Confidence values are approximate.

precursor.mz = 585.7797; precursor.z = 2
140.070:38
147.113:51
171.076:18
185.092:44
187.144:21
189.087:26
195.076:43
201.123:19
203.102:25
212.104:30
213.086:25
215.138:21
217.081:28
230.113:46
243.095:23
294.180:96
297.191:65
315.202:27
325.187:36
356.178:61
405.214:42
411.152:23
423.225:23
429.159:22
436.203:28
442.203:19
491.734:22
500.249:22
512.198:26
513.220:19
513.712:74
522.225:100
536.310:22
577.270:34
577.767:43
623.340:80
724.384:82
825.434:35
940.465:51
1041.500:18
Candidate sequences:
* ETDTTSLEFK | 99%
Formula: C50H79N11O21; Share of listed intensity explained: 42%; Backbone bonds with an ion: 9 of 9; Protein: Fibronectin type-III domain-containing protein (B9G79_13080, A0A1Z3NAC4); Position in protein: 121-130; Species: Bdellovibrio bacteriovorus; Measured neutral mass: 1169.545 Da
Marked peaks:
- y1, 147.113
- a2, 203.102
- b2-H2O, 213.086
- y2, 294.180
- y3-H2O, 405.214
- y3, 423.225
- b4-H2O, 429.159
- y4, 536.310
- p-NH3++, 577.270
- p-NH3++ M+1, 577.767
- y5, 623.340
- y6, 724.384
- y7, 825.434
- y8, 940.465
- y9, 1041.500

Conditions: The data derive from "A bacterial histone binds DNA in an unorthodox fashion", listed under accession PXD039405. Sample conditions: organism: Bdellovibrio bacteriovorus; material: cells; extract: whole cell extract; method: Q Exactive, HCD, 120 min gradient. Enzymatic digestion was performed using trypsin. The data were collected using HCD fragmentation.